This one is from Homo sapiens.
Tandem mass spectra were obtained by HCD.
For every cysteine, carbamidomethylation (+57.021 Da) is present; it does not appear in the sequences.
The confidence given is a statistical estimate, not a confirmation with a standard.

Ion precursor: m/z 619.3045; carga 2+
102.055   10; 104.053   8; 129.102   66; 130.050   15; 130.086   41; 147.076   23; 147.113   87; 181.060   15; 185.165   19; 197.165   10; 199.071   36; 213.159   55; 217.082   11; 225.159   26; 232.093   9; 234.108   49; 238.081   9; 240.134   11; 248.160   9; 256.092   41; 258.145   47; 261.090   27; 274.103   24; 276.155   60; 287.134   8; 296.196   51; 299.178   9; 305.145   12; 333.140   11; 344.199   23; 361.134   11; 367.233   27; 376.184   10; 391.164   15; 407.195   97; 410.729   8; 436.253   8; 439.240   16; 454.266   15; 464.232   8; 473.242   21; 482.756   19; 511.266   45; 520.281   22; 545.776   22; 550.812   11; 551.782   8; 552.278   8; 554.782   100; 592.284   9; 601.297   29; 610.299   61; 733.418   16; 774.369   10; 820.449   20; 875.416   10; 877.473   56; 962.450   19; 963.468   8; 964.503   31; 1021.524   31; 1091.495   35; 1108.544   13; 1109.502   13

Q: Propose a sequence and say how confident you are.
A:
1) (+42.01)-SSGSGSLRTSEK - 99%

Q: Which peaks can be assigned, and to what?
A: 147.113 y1 | 276.155 y2 | 464.232 y4 | 733.418 y6 | 820.449 y7 | 410.729 y7^2 | 877.473 y8 | 439.240 y8^2 | 964.503 y9 | 482.756 y9^2 | 1021.524 y10 | 511.266 y10^2 | 554.782 y11^2 | 130.050 b1 | 217.082 b2 | 274.103 b3 | 361.134 b4 | 774.369 b8 | 875.416 b9 | 962.450 b10 | 1091.495 b11 | 129.102 y1-H2O | 130.086 y1-NH3 | 258.145 y2-H2O | 545.776 y11-H2O^2 | 199.071 b2-H2O | 256.092 b3-H2O | 102.055 a1 | 333.140 a4 | 610.299 prec-H2O^2 | 232.093 int(SGS)

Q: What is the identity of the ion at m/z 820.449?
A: The annotation at m/z 820.449 is y7, which stands for the last 7 residues (SLRTSEK), charge 1+.

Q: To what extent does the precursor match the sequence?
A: The calculated value is m/z 619.3046, and the resulting error is -0.1 ppm.

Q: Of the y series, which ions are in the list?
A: y1, y2, y4, y6, y7, y8, y9, y10 and y11.

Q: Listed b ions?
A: b1, b2, b3, b4, b8, b9, b10 and b11.